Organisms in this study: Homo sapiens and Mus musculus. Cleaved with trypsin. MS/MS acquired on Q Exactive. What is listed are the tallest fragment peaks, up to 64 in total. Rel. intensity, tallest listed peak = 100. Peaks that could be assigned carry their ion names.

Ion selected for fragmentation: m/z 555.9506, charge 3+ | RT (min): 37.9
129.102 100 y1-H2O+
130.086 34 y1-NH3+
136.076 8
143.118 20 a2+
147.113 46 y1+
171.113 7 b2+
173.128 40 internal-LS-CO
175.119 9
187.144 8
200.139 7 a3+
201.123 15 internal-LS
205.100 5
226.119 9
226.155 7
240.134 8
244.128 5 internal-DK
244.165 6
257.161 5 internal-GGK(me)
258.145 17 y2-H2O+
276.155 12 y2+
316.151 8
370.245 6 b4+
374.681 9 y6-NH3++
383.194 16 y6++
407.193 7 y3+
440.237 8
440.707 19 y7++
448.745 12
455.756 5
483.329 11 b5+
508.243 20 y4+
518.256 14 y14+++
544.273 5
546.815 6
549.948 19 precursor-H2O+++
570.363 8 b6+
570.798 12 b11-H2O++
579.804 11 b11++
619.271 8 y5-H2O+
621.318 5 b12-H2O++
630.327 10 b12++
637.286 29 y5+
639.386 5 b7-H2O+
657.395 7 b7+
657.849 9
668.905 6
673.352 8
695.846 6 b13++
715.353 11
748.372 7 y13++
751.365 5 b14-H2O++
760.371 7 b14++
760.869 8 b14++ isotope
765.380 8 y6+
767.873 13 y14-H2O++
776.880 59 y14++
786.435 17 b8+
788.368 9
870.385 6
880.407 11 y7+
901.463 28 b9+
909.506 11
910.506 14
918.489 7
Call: LGGK(me)LSSEDKETMEK
Assignment confidence: high
Cleavages seen: 13 of 14; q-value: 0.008; Order not shown by the fragments: G3-K4